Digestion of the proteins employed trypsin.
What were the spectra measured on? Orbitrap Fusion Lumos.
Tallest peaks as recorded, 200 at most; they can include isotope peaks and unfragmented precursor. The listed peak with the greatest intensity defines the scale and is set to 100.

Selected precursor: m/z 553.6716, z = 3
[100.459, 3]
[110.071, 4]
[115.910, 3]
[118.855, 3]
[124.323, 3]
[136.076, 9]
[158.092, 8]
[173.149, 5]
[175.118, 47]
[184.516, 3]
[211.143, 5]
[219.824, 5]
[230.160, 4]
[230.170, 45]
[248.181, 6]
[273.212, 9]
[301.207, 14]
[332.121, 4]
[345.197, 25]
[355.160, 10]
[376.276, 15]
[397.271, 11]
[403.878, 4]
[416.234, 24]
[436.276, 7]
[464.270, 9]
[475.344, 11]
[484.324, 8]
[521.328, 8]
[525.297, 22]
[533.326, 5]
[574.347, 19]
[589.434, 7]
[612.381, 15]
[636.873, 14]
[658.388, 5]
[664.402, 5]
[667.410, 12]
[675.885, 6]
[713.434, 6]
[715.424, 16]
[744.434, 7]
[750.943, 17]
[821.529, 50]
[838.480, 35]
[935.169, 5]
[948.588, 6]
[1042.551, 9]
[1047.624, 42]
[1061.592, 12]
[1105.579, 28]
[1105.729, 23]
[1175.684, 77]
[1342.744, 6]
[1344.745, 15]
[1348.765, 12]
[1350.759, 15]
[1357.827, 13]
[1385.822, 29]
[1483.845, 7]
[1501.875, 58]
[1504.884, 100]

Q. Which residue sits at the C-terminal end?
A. Arginine [R].

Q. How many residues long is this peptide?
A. 10 residues.

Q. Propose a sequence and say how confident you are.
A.
#1 [+229.1629]-AYK[+229.1629]PEQPLVR - 0.99

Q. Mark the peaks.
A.
136.076 Y immonium
158.092 y1-NH3
175.118 y1
230.170 intact tag
273.212 a1
301.207 b1
355.160 int PEQ
436.276 a2
464.270 b2
484.324 y4
612.381 y5
636.873 b7++
821.529 b3
838.480 y7
1047.624 b5
1175.684 b6
1357.827 a8
1385.822 b8

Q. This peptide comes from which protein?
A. Lysyl oxidase homolog (A0A8C0TG60), residues 349 to 358 (shared; other genes: 3).

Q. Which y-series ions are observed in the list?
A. y1, y4, y5 and y7.